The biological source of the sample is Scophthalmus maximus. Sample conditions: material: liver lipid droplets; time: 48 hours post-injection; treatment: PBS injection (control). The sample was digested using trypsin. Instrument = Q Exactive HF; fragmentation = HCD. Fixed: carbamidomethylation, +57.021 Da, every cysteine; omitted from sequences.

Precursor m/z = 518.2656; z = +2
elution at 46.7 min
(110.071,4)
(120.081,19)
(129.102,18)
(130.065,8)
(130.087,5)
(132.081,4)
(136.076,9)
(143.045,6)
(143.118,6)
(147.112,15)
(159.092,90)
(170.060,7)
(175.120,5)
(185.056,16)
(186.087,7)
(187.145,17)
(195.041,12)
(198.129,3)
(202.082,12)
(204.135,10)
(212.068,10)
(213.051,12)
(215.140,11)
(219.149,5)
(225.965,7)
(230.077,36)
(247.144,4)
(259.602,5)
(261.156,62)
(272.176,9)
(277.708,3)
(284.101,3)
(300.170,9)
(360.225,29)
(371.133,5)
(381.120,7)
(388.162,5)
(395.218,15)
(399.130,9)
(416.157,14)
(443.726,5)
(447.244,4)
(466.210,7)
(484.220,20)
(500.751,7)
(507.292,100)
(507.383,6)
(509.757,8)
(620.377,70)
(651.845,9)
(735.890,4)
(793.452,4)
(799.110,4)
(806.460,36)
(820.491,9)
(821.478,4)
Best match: DNWIFVGGK
Assignment confidence: very high, 99%
Modified residues: none | Molecular formula: C49H70N12O13 | Error: -1.8 ppm | Explained intensity: 73% | Backbone bonds with an ion: 7 of 8 | Measured neutral mass: 1034.517 Da | Residues whose order the peaks leave open: D1-N2
Labelled peaks: 147.112: y1, 204.135: y2, 261.156: y3, 360.225: y4, 507.292: y5, 620.377: y6, 806.460: y7, 230.077: b2, 416.157: b3, 129.102: y1-H2O, 130.087: y1-NH3, 395.218: y7-NH3²⁺, 212.068: b2-H2O, 213.051: b2-NH3, 399.130: b3-NH3, 202.082: a2, 388.162: a3, 509.757: p-NH3²⁺, 219.149: internal FV-CO, 247.144: internal FV, 272.176: internal WI-CO, 300.170: internal WI, 120.081: imm. F, 159.092: imm. W